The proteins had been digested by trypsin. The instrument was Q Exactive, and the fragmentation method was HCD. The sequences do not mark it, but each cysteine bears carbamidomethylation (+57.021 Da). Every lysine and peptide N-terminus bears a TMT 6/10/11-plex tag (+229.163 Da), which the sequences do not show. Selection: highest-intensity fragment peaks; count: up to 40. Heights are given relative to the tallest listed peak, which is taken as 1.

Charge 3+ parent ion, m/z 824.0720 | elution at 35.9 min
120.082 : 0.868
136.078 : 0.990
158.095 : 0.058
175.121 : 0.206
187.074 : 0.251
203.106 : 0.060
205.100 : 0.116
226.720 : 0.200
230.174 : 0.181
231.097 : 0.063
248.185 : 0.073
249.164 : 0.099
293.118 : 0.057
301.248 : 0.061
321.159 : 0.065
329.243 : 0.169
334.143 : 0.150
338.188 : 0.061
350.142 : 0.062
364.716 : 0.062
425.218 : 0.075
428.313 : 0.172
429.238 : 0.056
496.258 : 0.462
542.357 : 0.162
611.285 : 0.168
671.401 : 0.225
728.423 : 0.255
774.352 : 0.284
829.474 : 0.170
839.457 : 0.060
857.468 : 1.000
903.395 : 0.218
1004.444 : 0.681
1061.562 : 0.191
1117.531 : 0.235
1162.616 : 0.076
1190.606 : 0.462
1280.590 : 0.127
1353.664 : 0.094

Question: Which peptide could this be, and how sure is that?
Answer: VVNEGEFGEYITEYDASYR
Est. probability: 99%
Next best: n/a

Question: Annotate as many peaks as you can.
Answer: 120.082 (imm. F), 136.078 (imm. Y), 158.095 (y(1)-NH3), 175.121 (y(1)), 187.074 (internal-EG), 203.106 (internal-TE-CO), 205.100 (internal-FG), 230.174 (intact tag), 231.097 (internal-TE), 293.118 (internal-EY), 301.248 (a(1)), 321.159 (y(2)-NH3), 329.243 (b(1)), 334.143 (internal-GEF), 338.188 (y(2)), 350.142 (internal-GEY), 425.218 (y(3)), 428.313 (b(2)), 496.258 (y(4)), 542.357 (b(3)), 611.285 (y(5)), 671.401 (b(4)), 728.423 (b(5)), 774.352 (y(6)), 829.474 (a(6)), 839.457 (b(6)-H2O), 857.468 (b(6)), 903.395 (y(7)), 1004.444 (y(8)), 1061.562 (b(8)), 1117.531 (y(9)), 1162.616 (a(9)), 1190.606 (b(9)), 1280.590 (y(10)), 1353.664 (b(10))

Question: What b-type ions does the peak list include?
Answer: b1, b2, b3, b4, b5, b6, b8, b9 and b10.

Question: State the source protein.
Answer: EP1-like glycoprotein 2 (At1g78830, Q9ZVA2), residues 32 to 50; the same sequence is also encoded elsewhere (other genes: 3).